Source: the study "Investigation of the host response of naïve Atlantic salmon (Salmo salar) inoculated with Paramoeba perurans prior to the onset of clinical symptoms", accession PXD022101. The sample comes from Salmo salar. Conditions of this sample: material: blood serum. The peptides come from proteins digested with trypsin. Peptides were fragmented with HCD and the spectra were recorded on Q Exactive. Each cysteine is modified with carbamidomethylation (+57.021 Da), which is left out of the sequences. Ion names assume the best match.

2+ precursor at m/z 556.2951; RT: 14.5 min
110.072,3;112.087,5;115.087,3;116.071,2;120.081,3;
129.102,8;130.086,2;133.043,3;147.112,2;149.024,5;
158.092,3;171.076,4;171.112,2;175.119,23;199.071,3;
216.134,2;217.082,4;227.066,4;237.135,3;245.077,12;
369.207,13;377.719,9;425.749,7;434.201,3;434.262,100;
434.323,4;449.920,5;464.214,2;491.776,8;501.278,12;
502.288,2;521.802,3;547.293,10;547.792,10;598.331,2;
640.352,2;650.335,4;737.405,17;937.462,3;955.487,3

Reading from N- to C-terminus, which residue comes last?
Arginine [R].

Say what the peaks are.
175.119: y(1); 501.278: y(4); 377.719: y(6)++; 434.262: y(7)++; 491.776: y(8)++; 245.077: b(2); 158.092: y(1)-NH3; 640.352: y(5)-NH3; 737.405: y(6)-NH3; 369.207: y(6)-NH3++; 425.749: y(7)-NH3++; 227.066: b(2)-H2O; 217.082: a(2); 547.293: p-H2O++; 112.087: imm. R-NH3; 547.792: p-H2O++ isotope

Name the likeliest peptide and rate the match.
{"EDLPRPTQR": "almost certain, 98%"}